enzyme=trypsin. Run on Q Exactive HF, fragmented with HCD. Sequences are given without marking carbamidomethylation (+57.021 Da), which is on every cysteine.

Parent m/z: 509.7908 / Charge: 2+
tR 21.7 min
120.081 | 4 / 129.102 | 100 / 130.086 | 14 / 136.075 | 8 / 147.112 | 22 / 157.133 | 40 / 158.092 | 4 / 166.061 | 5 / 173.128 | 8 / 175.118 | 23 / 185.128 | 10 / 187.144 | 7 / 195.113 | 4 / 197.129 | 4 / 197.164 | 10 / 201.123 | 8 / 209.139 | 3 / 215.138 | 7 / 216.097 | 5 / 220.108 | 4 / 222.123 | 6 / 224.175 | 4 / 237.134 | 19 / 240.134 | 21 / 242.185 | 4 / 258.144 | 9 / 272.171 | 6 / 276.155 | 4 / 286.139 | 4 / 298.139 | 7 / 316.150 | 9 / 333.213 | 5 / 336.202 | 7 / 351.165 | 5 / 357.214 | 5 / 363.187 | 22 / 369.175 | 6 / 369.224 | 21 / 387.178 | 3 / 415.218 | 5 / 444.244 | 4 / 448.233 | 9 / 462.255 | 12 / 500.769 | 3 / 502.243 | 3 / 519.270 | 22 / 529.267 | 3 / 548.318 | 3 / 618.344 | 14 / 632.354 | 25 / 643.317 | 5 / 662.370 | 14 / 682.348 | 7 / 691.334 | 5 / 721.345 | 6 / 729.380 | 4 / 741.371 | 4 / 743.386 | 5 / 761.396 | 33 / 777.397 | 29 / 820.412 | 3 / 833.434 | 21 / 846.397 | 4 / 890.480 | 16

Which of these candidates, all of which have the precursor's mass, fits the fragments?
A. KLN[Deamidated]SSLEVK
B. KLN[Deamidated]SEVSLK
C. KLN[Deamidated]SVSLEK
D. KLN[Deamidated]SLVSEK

Best fit: D

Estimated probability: 99%
Explained peaks: 147.112 is y1 | 276.155 is y2 | 363.187 is y3 | 462.255 is y4 | 662.370 is y6 | 777.397 is y7 | 890.480 is y8 | 242.185 is b2 | 357.214 is b3 | 444.244 is b4 | 129.102 is y1-H2O | 130.086 is y1-NH3 | 258.144 is y2-H2O | 224.175 is b2-H2O | 298.139 is internal LN[Deamidated]S-H2O | 316.150 is internal LN[Deamidated]S | 415.218 is internal N[Deamidated]SLV